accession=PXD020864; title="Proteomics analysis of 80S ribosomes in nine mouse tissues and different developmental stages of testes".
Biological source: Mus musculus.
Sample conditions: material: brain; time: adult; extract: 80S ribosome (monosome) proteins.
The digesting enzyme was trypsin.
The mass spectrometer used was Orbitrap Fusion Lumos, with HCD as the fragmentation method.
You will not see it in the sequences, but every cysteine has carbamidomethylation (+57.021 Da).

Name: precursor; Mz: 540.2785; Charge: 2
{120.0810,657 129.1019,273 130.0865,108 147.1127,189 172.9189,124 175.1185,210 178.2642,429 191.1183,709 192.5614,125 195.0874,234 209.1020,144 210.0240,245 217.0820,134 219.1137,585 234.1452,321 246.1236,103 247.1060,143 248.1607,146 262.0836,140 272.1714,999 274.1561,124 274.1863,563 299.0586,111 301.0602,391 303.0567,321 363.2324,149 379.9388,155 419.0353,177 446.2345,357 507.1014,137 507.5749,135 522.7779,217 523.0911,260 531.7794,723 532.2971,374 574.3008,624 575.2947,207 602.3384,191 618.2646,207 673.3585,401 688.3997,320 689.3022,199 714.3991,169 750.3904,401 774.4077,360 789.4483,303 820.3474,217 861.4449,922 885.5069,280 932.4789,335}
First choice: FASTVQGDVR (high, 99%)
Modified residues: none; Molecular formula: C46H74N14O16; Bonds covered: 7 of 9; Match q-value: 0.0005; Source protein: Ketimine reductase mu-crystallin (Crym, O54983); Protein positions: 176-185; Species: Mus musculus; Measured neutral mass: 1078.542 Da; Order not fixed by the main ion series: V5-Q6, G7-D8
Assigned peaks: 120.08 [imm F] | 175.12 [y1] | 191.12 [a2] | 219.11 [b2] | 274.19 [y2] | 446.23 [y4] | 673.36 [y6] | 774.41 [y7] | 861.44 [y8] | 932.48 [y9]